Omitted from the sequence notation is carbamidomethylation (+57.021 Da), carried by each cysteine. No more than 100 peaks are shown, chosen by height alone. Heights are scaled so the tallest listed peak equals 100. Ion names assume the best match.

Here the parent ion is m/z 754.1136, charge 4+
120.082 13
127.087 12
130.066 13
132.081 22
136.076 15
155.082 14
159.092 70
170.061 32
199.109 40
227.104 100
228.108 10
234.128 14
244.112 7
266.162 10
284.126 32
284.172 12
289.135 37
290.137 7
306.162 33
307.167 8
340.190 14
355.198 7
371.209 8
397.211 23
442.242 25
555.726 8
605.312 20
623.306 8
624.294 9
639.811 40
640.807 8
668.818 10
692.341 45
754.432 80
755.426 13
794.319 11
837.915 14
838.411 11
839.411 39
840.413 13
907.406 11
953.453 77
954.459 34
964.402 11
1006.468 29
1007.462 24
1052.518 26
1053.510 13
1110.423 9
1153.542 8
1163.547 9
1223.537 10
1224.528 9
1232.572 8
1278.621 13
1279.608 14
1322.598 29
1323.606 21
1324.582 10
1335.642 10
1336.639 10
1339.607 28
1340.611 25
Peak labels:
284.17 → y2 +HK
371.21 → y3 +S
442.24 → y4 +A
605.31 → y5 +Y
692.34 → y6 +S
839.41 → y7 +F
953.45 → y8 +N
1052.52 → y9 +V
1278.62 → y11 +PE
639.81 → y11++
1335.64 → y12 +G
837.92 → y15++ +PEL
964.40 → b7
1339.61 → b10 +YIV
266.16 → y2-H2O
1163.55 → y10-H2O
1110.42 → b8-NH3
555.73 → b8-NH3++
1223.54 → b9-NH3
1322.60 → b10-NH3
306.16 → a2
127.09 → internal GP-CO
155.08 → internal GP
199.11 → internal PE-CO
227.10 → internal PE
284.13 → internal GPE
340.19 → internal PEL
397.21 → internal PELG
623.31 → internal PELGPE
120.08 → imm(F)
136.08 → imm(Y)
159.09 → imm(W)
228.11 → internal PE isotope
307.17 → a2 isotope
838.41 → y15++ isotope
840.41 → y7 isotope
954.46 → y8 isotope
1323.61 → b10-NH3 isotope
1336.64 → y12 isotope
1340.61 → b10 isotope
Best candidate: WFDTNYHYIVPELGPEVNFSYASHK (prob. 99%)
Modifications: none
Error: +5.6 ppm
Order not fixed by the main ion series: W1-H7, Y8-V10, P11-L13, P15-E16, H24-K25

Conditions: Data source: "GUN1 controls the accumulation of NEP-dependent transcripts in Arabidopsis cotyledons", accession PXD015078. Species sampled: Arabidopsis thaliana. Conditions of this sample: strain: Col-0; genotype: wild type; material: seedlings (cotyledons); treatment: lincomycin; time: 6 days after sowing; extract: soluble protein fraction. Protease for the digest: trypsin. The instrument was Q Exactive.